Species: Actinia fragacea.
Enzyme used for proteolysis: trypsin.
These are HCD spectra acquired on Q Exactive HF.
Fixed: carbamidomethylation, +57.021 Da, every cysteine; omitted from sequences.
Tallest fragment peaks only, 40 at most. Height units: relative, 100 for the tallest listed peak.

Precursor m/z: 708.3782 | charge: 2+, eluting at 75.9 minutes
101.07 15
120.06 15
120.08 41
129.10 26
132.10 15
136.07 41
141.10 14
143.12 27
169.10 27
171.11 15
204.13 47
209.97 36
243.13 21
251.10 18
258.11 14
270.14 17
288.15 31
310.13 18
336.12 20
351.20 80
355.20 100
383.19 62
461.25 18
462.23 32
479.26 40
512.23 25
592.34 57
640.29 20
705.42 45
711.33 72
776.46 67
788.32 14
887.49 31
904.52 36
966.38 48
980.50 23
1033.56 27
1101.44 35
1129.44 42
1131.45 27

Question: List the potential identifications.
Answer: [-17.0265]-QTGLEQALLQFGK
Assignment confidence: high

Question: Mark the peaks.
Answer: 101.07 Imm-Q; 120.08 Imm-F; 129.10 y1-H2O; 143.12 int. GL-CO; 171.11 int. GL; 204.13 y2; 243.13 int. LE; 258.11 int. EQ; 351.20 y3; 355.20 a4; 383.19 b4; 461.25 y4-H2O; 462.23 y4-NH3; 479.26 y4; 512.23 b5; 592.34 y5; 640.29 b6; 705.42 y6; 711.33 b7; 776.46 y7; 887.49 y8-NH3; 904.52 y8; 1033.56 y9

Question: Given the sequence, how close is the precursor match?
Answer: The calculated value is m/z 708.3801, and the resulting error is -2.7 ppm.